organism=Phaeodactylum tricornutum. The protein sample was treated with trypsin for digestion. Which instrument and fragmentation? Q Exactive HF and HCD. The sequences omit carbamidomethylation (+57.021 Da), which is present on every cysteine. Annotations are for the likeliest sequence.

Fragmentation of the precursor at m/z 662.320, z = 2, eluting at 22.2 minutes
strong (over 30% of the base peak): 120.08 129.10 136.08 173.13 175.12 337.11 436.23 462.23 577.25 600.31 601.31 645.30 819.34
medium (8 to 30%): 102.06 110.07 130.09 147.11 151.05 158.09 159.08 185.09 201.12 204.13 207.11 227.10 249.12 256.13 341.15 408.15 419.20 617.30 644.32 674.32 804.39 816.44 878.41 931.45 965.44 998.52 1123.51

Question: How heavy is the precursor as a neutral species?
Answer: 1322.625 Da, found by subtracting 1.00728 from the m/z and multiplying the difference by 2.

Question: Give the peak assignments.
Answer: 175.12: y1, 617.30: y5, 674.32: y6, 878.41: y8, 965.44: y9, 1123.51: y11, 201.12: b2, 158.09: y1-NH3, 173.13: a2, 102.06: imm. E, 120.08: imm. F

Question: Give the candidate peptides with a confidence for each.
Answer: SIGTSGFGNEQAR (99%)

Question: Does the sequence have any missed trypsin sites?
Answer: Zero.

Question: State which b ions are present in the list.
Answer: b2.

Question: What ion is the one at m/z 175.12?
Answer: The peak at m/z 175.12 is assigned to y1, which represents the last residue (R), charge 1+.